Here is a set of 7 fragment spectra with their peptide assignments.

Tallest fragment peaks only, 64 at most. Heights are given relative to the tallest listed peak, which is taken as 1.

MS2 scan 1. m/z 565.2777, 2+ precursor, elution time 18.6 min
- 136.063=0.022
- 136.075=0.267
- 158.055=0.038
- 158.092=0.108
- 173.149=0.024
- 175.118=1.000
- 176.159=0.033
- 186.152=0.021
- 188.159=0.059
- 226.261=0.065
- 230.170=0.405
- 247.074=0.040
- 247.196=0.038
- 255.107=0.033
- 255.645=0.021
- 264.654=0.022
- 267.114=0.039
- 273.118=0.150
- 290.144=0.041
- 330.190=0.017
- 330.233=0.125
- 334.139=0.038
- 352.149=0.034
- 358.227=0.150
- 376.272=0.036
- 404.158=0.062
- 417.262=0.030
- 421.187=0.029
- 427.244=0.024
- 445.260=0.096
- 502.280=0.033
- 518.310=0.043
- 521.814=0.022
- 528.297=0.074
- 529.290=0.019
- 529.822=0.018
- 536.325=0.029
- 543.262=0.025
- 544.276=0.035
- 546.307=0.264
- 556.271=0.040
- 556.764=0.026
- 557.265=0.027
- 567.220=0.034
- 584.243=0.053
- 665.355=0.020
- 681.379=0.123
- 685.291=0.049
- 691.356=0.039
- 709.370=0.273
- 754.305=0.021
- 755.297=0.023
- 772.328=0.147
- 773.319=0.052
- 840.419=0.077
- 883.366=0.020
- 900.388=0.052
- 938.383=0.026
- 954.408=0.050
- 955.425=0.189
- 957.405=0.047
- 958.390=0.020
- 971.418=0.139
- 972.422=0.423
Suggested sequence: (+229.16)-QSTYMDR 99%
Explained peaks: 175.118 [y1 +R], 290.144 [y2 +D], 421.187 [y3 +M], 584.243 [y4 +Y], 685.291 [y5 +T], 772.328 [y6 +S], 358.227 [b1 +(+229.16)-Q], 445.260 [b2 +S], 546.307 [b3 +T], 709.370 [b4 +Y], 840.419 [b5 +M], 955.425 [b6 +D], 158.092 [y1-NH3], 273.118 [y2-NH3], 404.158 [y3-NH3], 567.220 [y4-NH3], 754.305 [y6-H2O], 755.297 [y6-NH3], 427.244 [b2-H2O], 528.297 [b3-H2O], 529.290 [b3-NH3], 691.356 [b4-H2O], 330.233 [a1], 417.262 [a2], 518.310 [a3], 681.379 [a4], 556.271 [p-H2O^2+], 556.764 [p-NH3^2+], 247.074 [int(MD)], 334.139 [int(STY-H2O)], 352.149 [int(STY)], 136.075 [imm Y], 230.170 [tag ion], 557.265 [p-NH3^2+ isotope]

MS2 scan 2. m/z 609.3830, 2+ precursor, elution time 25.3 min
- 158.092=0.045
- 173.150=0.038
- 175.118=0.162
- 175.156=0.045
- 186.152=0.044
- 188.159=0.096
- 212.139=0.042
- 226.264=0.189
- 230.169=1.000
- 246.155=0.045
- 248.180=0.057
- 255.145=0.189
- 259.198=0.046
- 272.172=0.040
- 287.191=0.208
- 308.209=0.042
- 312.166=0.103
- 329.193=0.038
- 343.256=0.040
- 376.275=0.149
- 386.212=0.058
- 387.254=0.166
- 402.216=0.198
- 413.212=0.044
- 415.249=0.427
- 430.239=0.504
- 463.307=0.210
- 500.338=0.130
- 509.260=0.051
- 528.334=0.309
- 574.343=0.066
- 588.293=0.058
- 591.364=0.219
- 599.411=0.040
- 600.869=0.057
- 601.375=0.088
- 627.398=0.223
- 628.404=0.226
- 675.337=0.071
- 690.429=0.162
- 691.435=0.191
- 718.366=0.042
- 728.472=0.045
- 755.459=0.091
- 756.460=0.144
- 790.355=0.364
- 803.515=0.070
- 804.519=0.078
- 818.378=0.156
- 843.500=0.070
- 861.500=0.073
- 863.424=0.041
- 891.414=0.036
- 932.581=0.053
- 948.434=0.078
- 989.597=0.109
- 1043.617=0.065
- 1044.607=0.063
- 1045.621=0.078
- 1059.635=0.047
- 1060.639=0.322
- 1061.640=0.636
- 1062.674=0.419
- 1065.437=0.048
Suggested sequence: (+229.16)-GQIVQSK(+229.16) 99%
Explained peaks: 376.275 [y1 +K(+229.16)], 463.307 [y2 +S], 591.364 [y3 +Q], 690.429 [y4 +V], 803.515 [y5 +I], 287.191 [b1 +(+229.16)-G], 415.249 [b2 +Q], 528.334 [b3 +I], 627.398 [b4 +V], 755.459 [b5 +Q], 574.343 [y3-NH3], 259.198 [a1], 387.254 [a2], 500.338 [a3], 600.869 [p-NH3^2+], 230.169 [tag ion]

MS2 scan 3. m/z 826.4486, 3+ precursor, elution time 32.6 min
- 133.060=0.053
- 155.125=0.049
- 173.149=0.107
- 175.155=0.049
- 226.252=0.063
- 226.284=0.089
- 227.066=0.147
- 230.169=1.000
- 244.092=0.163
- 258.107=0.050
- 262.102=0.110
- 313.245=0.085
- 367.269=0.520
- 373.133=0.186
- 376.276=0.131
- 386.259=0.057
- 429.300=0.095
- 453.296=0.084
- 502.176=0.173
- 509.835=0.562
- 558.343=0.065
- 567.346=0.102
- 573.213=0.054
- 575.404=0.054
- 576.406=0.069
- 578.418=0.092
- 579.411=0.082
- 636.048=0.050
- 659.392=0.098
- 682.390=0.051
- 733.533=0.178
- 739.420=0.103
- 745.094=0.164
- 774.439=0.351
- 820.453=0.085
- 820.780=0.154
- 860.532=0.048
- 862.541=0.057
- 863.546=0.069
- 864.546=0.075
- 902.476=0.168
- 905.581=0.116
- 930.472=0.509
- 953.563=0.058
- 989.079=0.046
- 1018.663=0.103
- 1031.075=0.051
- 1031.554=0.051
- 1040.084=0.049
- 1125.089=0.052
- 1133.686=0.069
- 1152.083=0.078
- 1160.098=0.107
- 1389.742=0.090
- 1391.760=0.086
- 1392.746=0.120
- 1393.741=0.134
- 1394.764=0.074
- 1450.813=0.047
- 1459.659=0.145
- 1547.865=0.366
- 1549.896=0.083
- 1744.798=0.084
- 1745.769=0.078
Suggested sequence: (+42.01)-SDQEAK(+229.16)PSTEDLGDK(+229.16)K(+229.16) 99%
Explained peaks: 376.276 [y1 +K(+229.16)], 733.533 [y2 +K(+229.16)], 367.269 [y2^2+], 905.581 [y4 +GD], 453.296 [y4^2+], 1018.663 [y5 +L], 509.835 [y5^2+], 1133.686 [y6 +D], 567.346 [y6^2+], 682.390 [y8^2+ +TE], 1450.813 [y9 +S], 1547.865 [y10 +P], 774.439 [y10^2+], 745.094 [y14^3+], 373.133 [b3 +(+42.01)-SDQ], 502.176 [b4 +E], 573.213 [b5 +A], 930.472 [b6 +K(+229.16)], 1459.659 [b11], 1744.798 [b14 +LGD], 558.343 [y6-H2O^2+], 227.066 [b2-H2O], 902.476 [a6], 820.453 [p-H2O^3+], 820.780 [p-NH3^3+], 244.092 [int(DQ)], 258.107 [int(QE)], 429.300 [int(AK(+229.16))], 230.169 [tag ion]

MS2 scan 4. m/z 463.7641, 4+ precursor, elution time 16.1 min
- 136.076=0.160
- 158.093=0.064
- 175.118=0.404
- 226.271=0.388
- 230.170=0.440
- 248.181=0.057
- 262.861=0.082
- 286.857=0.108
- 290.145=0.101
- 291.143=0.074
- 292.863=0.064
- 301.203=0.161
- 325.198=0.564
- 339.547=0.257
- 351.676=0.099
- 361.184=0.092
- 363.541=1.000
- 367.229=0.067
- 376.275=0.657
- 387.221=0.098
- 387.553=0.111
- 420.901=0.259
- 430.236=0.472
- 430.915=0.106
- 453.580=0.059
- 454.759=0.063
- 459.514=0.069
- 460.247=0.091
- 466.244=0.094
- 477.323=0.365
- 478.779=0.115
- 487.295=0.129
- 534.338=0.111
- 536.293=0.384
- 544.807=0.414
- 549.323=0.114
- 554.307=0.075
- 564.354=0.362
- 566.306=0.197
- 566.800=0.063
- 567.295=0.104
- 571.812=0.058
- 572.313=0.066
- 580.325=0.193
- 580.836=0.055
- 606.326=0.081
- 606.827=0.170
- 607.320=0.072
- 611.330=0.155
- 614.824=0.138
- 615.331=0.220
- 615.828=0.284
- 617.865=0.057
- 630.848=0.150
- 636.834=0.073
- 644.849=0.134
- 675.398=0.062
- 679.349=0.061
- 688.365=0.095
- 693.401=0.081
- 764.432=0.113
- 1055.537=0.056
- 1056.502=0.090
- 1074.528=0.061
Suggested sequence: (+229.16)-K(+229.16)RDDDAESTK(+229.16) 99%
Explained peaks: 376.275 [y1 +K(+229.16)], 477.323 [y2 +T], 564.354 [y3 +S], 693.401 [y4 +E], 764.432 [y5 +A], 286.857 [b3^3+ +(+229.16)-K(+229.16)RD], 487.295 [b4^2+ +D], 325.198 [b4^3+], 544.807 [b5^2+ +D], 363.541 [b5^3+], 580.325 [b6^2+ +A], 387.221 [b6^3+], 644.849 [b7^2+ +E], 430.236 [b7^3+], 688.365 [b8^2+ +S], 478.779 [b4-NH3^2+], 536.293 [b5-NH3^2+], 571.812 [b6-NH3^2+], 679.349 [b8-H2O^2+], 459.514 [p-NH3^4+], 230.170 [tag ion], 387.553 [b6^3+ isotope], 572.313 [b6-NH3^2+ isotope]

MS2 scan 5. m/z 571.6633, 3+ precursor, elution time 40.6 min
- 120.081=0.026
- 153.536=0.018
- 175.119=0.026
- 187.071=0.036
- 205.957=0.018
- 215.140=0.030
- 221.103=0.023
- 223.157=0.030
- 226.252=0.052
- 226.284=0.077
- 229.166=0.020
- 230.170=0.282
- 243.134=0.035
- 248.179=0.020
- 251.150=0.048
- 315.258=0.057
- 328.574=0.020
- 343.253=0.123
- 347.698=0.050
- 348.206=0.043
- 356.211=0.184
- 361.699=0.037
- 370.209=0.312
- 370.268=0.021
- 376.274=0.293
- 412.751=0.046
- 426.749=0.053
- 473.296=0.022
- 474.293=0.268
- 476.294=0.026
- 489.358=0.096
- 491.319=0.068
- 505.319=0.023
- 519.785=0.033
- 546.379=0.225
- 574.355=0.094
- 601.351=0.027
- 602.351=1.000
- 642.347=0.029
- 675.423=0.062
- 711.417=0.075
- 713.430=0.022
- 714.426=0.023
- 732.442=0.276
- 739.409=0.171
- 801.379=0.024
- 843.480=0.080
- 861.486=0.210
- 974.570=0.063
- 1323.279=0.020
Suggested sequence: (+229.16)-IMQHLEGEGLK(+229.16) 99%
Explained peaks: 376.274 [y1 +K(+229.16)], 489.358 [y2 +L], 546.379 [y3 +G], 675.423 [y4 +E], 732.442 [y5 +G], 861.486 [y6 +E], 974.570 [y7 +L], 343.253 [b1 +(+229.16)-I], 474.293 [b2 +M], 602.351 [b3 +Q], 739.409 [b4 +H], 370.209 [b4^2+], 426.749 [b5^2+ +L], 519.785 [b7^2+ +EG], 714.426 [y5-H2O], 843.480 [y6-H2O], 361.699 [b4-NH3^2+], 315.258 [a1], 574.355 [a3], 711.417 [a4], 187.071 [int(EG)], 215.140 [int(LE-CO)], 223.157 [int(HL-CO)], 243.134 [int(LE)], 251.150 [int(HL)], 230.170 [tag ion]

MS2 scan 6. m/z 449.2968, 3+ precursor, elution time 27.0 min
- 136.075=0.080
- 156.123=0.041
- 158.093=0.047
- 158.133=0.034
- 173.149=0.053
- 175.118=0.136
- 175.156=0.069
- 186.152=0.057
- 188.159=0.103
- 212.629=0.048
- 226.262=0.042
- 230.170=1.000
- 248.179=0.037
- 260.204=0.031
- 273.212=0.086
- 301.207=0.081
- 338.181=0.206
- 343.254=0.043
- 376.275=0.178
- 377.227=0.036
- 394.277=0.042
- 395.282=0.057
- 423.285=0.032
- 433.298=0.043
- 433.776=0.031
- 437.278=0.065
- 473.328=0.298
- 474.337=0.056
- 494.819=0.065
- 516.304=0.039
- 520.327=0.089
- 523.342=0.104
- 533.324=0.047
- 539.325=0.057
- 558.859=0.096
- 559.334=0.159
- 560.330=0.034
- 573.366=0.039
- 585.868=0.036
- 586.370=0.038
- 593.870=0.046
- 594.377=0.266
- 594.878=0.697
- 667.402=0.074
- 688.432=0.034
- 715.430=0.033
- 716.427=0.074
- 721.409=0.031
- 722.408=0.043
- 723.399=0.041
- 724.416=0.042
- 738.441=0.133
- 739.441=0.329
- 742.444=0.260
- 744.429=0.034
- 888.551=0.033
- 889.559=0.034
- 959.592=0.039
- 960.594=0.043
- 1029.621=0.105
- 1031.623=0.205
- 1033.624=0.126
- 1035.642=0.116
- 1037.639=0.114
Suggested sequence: (+229.16)-AGGTK(+229.16)PK(+229.16) 90%
Explained peaks: 376.275 [y1 +K(+229.16)], 473.328 [y2 +P], 523.342 [y6^2+], 301.207 [b1 +(+229.16)-A], 437.278 [b5^2+], 273.212 [a1], 230.170 [tag ion]

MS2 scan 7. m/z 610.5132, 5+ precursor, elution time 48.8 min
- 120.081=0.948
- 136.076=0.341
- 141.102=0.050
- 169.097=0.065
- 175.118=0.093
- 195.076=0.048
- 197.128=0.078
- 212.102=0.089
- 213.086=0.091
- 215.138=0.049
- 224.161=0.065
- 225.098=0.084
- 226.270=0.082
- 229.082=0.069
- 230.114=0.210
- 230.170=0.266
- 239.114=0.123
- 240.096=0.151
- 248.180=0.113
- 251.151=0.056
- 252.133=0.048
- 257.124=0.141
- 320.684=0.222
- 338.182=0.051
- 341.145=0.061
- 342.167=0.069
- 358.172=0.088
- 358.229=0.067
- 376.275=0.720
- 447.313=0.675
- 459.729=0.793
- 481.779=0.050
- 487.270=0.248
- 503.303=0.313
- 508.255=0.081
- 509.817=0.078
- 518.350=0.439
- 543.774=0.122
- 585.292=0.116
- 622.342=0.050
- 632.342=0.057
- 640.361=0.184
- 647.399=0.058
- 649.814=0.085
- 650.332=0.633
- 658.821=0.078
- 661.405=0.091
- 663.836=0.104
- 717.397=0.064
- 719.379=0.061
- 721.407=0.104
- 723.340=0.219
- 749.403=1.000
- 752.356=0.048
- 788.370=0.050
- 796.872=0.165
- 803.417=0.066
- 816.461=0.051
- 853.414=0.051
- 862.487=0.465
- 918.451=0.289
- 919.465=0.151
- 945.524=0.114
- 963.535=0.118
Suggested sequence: (+229.16)-TTAHYDPATEEFIIHSPDFEAAK(+229.16) 99%
Explained peaks: 376.275 [y1 +K(+229.16)], 447.313 [y2 +A], 224.161 [y2^2+], 518.350 [y3 +A], 503.303 [b3 +(+229.16)-TTA], 640.361 [b4 +H], 320.684 [b4^2+], 803.417 [b5 +Y], 918.451 [b6 +D], 459.729 [b6^2+], 508.255 [b7^2+ +P], 543.774 [b8^2+ +A], 658.821 [b10^2+ +TE], 723.340 [b11^2+ +E], 796.872 [b12^2+ +F], 853.414 [b13^2+ +I], 585.292 [b9-H2O^2+], 649.814 [b10-H2O^2+], 141.102 [int(PA-CO)], 169.097 [int(PA)], 213.086 [int(DP)], 225.098 [int(HS)], 251.151 [int(IH)], 338.182 [int(IHS)], 120.081 [imm F], 136.076 [imm Y], 230.170 [tag ion]

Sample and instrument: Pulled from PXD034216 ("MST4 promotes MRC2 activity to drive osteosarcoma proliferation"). The sample under study is from Homo sapiens. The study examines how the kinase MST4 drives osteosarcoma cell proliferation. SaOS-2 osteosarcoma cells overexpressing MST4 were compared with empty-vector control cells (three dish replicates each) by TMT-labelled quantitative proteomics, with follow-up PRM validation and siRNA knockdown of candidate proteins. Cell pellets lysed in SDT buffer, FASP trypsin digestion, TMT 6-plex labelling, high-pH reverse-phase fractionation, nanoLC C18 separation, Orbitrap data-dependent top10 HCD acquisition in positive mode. The digest was prepared with trypsin. Instrument used: Orbitrap Fusion. Fragmentation used: HCD.